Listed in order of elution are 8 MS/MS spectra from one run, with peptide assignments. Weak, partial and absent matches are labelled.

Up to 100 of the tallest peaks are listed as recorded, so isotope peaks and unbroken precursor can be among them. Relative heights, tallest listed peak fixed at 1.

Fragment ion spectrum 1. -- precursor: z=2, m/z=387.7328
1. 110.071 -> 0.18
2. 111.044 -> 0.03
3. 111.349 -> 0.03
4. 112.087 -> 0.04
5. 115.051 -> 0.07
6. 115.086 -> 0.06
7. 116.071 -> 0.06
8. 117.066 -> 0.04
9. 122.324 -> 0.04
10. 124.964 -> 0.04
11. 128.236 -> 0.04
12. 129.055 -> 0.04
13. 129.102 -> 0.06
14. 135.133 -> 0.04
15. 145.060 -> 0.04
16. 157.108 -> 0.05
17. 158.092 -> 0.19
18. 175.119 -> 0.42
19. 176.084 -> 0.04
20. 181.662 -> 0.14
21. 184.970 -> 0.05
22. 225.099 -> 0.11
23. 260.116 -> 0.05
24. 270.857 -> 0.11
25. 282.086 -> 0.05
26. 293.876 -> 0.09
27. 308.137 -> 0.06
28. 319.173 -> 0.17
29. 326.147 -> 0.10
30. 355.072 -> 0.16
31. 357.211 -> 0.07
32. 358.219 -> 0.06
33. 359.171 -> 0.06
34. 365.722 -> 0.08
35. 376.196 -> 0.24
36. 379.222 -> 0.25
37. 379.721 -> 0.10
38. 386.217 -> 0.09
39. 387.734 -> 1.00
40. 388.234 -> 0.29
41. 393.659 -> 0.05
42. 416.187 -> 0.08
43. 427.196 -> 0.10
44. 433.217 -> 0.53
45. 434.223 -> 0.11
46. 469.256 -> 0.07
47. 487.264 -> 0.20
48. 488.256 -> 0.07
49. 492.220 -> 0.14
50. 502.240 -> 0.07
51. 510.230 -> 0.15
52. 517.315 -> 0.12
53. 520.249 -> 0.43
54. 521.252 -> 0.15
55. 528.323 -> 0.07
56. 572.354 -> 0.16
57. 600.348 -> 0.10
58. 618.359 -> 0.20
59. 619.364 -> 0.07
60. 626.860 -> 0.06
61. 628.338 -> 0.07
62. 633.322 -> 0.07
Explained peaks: 112.087 Imm-R-NH3, 157.108 y1-H2O, 158.092 y1-NH3, 175.119 y1, 379.222 precursor-NH3^2+, 379.721 precursor-NH3^2+ isotope, 387.734 precursor^2+, 388.234 precursor^2+ isotope, 469.256 b5-H2O, 487.264 b5, 517.315 y5, 572.354 a6, 600.348 b6, 618.359 y6, 619.364 y6 isotope
First choice: RTGATLR
Conf.: low, 60%

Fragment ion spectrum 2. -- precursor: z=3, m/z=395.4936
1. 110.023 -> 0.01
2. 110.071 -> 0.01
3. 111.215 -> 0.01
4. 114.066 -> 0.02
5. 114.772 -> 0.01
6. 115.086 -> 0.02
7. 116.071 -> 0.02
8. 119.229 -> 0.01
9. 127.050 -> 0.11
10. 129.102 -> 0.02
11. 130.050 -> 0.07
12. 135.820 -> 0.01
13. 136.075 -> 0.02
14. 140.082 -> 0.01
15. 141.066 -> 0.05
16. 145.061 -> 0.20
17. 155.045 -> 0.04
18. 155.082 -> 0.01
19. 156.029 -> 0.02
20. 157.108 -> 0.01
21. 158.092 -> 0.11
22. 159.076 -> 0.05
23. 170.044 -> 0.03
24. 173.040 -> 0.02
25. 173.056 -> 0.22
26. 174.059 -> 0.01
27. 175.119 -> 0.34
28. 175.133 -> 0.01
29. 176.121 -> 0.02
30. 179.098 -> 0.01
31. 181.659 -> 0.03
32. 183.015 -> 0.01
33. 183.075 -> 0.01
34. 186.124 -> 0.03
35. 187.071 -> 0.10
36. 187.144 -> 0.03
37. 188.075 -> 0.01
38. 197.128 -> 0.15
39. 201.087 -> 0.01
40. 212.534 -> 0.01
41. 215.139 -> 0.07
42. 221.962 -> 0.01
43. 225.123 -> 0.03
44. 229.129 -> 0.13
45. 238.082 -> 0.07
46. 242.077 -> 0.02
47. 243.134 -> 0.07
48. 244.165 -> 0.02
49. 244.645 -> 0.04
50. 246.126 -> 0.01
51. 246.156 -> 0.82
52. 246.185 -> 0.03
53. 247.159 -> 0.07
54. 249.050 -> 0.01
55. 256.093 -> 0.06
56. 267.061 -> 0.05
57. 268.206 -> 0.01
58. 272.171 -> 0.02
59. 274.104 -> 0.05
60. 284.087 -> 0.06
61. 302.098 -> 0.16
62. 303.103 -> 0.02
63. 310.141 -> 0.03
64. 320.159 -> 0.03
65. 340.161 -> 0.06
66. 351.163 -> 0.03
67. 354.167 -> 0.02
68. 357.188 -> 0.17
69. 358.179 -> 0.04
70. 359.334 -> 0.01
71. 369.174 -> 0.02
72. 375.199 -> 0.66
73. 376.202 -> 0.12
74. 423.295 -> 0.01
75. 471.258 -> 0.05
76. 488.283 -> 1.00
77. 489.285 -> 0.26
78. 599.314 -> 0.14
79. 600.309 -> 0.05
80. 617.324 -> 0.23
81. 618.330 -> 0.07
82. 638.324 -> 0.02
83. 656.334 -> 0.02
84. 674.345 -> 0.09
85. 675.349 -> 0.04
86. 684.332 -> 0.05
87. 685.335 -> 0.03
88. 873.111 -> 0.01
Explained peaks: none
First choice: none found
Seems to contain ions of: DGELEAR, 2+, precursor 395.19. Ions: 173.056 b2, 175.119 y1, 246.156 y2, 302.098 b3, 375.199 y3, 488.283 y4, 617.324 y5, 674.345 y6

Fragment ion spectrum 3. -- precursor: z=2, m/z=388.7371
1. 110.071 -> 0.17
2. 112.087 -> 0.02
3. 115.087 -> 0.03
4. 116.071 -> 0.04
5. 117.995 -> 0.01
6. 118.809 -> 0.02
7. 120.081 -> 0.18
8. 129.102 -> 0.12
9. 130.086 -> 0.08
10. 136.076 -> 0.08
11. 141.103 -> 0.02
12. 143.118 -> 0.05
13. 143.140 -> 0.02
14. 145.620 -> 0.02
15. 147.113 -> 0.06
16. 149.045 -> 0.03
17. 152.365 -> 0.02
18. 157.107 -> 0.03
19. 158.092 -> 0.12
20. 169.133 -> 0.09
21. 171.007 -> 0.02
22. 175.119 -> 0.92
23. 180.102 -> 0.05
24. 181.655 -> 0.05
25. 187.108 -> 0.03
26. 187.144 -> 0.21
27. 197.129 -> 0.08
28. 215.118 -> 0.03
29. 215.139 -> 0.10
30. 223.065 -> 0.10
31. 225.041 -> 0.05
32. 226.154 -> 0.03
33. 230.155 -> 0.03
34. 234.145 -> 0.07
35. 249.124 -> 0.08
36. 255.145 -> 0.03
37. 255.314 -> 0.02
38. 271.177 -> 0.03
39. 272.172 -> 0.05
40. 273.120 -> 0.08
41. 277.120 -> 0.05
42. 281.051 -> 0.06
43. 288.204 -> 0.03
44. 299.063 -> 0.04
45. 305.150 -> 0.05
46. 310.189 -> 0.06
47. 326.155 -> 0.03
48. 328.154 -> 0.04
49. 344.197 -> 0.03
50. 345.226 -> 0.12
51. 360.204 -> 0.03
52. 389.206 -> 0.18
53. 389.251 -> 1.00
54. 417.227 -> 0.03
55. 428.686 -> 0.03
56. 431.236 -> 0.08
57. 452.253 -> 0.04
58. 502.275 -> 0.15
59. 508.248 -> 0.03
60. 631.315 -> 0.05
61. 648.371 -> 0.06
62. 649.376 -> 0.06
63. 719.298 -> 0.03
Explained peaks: none
First choice: unknown

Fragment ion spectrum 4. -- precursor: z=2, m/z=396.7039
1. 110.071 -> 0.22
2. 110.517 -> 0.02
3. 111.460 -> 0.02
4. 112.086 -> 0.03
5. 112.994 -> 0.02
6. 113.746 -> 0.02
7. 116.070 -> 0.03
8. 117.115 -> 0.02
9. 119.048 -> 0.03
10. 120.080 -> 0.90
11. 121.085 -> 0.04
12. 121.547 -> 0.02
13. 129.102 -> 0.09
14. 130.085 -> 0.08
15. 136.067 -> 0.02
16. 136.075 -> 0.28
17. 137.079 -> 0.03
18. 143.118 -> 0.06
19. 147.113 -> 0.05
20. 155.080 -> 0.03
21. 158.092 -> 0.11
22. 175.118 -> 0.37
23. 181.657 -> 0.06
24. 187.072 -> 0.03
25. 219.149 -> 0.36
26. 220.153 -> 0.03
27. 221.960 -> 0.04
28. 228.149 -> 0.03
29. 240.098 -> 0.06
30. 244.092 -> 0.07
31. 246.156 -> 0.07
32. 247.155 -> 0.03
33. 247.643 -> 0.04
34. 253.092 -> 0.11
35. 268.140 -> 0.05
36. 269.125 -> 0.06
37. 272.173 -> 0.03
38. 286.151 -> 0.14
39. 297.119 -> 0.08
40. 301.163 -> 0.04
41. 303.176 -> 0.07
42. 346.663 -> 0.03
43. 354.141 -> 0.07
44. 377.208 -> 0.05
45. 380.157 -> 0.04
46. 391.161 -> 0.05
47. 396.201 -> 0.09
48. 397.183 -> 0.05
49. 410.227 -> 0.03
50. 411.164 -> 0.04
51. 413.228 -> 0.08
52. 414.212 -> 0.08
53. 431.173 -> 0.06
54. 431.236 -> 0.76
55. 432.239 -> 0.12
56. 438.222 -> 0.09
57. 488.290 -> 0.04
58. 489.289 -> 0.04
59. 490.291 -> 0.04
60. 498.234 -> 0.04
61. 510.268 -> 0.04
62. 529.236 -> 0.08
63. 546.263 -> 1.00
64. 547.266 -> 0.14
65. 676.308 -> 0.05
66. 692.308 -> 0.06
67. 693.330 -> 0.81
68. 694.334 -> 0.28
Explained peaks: none
First choice: no reliable match

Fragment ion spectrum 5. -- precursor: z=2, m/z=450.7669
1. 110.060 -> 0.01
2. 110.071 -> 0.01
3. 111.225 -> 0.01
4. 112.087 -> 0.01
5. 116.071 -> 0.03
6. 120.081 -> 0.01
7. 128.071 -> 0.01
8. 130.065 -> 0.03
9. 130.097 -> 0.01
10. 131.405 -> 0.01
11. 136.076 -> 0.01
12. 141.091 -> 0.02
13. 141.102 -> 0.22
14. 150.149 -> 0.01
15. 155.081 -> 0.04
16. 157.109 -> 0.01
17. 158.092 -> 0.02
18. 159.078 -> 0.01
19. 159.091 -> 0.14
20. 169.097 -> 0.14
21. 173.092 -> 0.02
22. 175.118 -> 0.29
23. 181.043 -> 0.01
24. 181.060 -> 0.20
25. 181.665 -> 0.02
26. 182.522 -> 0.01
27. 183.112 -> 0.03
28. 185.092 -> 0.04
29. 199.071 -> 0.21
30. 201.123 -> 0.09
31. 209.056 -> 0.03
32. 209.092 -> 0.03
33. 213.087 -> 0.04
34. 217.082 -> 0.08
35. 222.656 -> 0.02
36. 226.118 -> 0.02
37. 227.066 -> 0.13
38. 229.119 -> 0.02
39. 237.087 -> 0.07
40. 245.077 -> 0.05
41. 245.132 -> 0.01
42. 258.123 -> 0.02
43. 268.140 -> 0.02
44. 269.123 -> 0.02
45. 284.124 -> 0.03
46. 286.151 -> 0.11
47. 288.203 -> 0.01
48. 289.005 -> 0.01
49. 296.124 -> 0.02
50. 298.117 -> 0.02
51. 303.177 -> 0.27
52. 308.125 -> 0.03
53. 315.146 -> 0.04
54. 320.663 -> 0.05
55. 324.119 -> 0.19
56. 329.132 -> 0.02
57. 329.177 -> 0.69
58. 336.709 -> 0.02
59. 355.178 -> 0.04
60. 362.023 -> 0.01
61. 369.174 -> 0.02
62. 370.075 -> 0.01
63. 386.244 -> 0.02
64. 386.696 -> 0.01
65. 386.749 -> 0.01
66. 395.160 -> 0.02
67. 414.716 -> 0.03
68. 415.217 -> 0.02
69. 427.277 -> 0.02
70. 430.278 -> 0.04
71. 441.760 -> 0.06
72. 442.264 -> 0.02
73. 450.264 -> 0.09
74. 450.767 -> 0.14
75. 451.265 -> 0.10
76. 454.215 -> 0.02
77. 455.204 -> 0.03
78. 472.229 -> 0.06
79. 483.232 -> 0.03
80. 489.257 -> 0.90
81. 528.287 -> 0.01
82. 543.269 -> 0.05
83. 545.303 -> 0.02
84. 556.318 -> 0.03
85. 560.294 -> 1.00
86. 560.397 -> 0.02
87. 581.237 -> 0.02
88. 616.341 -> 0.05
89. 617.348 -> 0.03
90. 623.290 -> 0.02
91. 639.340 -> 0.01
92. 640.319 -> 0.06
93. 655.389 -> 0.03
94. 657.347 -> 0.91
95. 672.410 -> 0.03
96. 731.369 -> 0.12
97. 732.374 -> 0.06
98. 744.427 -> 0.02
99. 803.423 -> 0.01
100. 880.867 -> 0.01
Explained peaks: none
First choice: unknown

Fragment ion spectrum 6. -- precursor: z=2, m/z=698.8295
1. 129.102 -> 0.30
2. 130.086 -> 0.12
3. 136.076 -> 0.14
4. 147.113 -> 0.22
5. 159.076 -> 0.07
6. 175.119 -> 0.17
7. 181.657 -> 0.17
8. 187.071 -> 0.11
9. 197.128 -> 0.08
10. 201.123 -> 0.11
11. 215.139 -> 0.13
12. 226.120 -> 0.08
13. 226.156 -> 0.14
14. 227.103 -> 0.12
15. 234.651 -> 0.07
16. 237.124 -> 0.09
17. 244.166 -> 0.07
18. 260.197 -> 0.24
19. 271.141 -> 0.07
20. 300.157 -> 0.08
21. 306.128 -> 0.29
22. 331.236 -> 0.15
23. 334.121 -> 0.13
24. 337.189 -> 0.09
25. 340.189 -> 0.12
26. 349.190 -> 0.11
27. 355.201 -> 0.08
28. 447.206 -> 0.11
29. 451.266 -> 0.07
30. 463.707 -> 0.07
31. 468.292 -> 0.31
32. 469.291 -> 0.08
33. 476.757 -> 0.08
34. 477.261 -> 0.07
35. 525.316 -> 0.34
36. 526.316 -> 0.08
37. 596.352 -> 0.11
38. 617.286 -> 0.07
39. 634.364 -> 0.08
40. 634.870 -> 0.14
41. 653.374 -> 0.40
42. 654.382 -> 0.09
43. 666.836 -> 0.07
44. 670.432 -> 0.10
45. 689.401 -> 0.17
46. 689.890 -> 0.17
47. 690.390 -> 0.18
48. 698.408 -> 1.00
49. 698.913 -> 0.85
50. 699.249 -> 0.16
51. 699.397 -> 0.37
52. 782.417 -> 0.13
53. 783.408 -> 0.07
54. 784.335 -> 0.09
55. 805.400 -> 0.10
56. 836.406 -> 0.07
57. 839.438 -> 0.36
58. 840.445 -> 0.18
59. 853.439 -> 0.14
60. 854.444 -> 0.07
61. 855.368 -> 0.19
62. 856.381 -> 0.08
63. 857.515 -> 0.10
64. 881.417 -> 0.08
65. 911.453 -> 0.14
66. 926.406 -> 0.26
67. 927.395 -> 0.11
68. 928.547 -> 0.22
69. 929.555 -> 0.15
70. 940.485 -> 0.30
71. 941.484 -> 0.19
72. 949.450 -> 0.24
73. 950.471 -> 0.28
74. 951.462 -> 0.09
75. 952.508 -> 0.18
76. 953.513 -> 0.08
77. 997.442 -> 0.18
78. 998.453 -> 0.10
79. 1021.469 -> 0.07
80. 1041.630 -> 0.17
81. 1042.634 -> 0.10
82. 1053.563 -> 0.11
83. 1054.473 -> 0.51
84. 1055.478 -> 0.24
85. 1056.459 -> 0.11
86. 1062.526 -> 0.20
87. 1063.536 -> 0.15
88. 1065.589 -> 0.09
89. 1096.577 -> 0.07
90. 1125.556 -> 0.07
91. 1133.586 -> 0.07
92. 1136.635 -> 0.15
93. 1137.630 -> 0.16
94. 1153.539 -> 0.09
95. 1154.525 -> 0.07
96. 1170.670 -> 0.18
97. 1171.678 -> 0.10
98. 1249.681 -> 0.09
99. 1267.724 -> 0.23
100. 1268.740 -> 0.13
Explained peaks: none
First choice: none found
Seems to contain ions of: KPEIAEANVLALK, 2+, precursor 698.41. Ions: 147.113 y1, 226.156 b2, 260.197 y2, 331.236 y3, 355.201 b3, 853.439 b8, 857.515 y8, 928.547 y9, 952.508 b9, 1041.630 y10, 1065.589 b10, 1136.635 b11, 1170.670 y11, 1267.724 y12

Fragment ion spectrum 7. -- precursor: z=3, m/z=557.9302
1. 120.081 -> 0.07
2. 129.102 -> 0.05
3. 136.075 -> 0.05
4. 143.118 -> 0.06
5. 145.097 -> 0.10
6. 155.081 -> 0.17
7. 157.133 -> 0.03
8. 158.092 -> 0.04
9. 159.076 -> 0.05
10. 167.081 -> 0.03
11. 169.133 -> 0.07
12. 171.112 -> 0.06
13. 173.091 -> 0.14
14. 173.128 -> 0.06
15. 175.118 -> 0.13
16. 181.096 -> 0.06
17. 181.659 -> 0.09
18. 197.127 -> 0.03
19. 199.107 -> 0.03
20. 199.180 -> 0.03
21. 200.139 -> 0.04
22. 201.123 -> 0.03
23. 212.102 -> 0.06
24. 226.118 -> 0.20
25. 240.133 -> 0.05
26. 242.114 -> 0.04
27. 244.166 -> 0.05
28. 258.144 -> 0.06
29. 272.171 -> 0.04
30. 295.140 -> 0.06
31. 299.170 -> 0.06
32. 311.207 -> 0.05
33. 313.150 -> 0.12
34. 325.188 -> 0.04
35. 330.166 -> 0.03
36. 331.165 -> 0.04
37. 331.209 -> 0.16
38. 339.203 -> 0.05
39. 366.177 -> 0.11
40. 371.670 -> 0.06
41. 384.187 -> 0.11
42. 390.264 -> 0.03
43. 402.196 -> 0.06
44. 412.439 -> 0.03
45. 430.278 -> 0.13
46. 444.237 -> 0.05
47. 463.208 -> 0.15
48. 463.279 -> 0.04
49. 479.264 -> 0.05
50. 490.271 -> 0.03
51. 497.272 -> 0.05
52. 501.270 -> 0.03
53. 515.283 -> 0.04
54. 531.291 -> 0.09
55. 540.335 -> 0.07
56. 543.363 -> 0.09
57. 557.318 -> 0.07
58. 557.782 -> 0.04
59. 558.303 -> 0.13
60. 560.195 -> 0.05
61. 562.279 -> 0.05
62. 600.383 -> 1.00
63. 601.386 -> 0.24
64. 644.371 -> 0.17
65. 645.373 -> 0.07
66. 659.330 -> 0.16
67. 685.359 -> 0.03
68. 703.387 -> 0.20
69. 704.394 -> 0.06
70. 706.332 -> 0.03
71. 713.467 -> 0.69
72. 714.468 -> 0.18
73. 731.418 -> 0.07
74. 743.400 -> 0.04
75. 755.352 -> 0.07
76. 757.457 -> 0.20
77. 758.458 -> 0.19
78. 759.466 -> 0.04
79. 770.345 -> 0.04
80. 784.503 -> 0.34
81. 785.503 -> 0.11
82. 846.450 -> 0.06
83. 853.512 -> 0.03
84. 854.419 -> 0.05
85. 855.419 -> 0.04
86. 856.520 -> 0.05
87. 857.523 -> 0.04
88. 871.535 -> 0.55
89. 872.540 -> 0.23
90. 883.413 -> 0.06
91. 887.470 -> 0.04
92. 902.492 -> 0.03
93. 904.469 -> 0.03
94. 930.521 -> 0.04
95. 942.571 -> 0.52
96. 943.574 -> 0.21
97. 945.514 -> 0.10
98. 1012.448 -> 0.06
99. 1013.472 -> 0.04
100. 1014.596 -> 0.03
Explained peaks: 120.081 Imm-F, 158.092 y1-NH3, 175.118 y1, 330.166 y6^2+, 463.208 y4, 560.195 b4, 562.279 y5, 659.330 y6, 855.419 a7, 883.413 b7, 1012.448 b8
First choice: FC[+57.0215]DHPLLEPVGAC[+57.0215]R picked at isotope +1
Conf.: very low, 30%
Looks chimeric with: ATASALGLVGVR, 2+, precursor 557.83. Ions: 173.091 b2, 331.209 y3, 402.196 b5, 430.278 y4, 515.283 b6, 543.363 y5, 600.383 y6, 713.467 y7, 784.503 y8, 871.535 y9, 942.571 y10

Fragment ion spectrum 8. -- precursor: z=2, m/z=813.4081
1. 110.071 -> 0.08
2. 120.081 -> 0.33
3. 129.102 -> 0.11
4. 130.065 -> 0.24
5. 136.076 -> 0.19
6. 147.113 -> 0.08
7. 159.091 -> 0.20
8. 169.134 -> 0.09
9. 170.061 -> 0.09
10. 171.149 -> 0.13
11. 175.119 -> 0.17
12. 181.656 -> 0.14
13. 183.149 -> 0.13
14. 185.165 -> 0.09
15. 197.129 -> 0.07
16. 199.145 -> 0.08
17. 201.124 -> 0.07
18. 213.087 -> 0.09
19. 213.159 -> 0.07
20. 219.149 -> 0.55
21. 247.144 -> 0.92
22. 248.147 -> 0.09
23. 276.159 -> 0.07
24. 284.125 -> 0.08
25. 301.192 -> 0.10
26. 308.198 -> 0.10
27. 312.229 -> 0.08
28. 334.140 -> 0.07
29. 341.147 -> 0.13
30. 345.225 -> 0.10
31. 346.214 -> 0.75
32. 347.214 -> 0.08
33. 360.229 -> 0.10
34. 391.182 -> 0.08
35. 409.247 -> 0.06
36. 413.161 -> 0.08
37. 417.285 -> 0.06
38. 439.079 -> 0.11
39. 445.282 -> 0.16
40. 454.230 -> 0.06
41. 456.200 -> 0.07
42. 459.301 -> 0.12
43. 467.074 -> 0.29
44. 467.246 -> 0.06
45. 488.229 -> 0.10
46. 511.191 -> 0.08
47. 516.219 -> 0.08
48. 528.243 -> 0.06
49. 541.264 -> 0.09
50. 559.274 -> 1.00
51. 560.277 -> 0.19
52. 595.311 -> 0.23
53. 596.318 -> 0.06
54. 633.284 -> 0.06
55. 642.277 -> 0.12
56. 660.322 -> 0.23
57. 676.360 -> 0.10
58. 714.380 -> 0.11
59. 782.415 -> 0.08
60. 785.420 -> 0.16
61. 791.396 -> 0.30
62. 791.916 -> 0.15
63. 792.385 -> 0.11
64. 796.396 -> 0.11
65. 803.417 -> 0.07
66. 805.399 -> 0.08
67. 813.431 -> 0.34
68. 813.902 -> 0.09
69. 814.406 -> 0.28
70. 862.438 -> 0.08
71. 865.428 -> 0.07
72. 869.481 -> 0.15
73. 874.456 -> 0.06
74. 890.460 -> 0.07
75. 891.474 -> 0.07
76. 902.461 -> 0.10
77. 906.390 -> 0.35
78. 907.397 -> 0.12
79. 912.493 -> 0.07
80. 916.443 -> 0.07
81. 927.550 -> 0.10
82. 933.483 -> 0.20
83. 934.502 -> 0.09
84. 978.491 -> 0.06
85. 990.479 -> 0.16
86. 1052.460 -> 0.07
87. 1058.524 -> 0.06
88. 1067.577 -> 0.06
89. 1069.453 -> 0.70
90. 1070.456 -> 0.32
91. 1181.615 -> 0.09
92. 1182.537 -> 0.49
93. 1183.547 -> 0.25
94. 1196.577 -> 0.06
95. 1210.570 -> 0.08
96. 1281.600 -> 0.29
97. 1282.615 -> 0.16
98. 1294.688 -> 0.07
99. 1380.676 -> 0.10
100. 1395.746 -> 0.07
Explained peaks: none
First choice: unidentified
Seems to contain ions of: VFVVLYDMTPADEK, 2+, precursor 813.91. Ions: 147.113 y1, 247.144 b2, 346.214 b3, 391.182 y3, 445.282 b4, 559.274 y5, 660.322 y6, 906.390 y8, 1069.453 y9, 1182.537 y10, 1281.600 y11, 1380.676 y12

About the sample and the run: The sample was taken from Mycobacterium tuberculosis H37Rv. The digestion used trypsin. The mass spectrometer was Orbitrap Eclipse.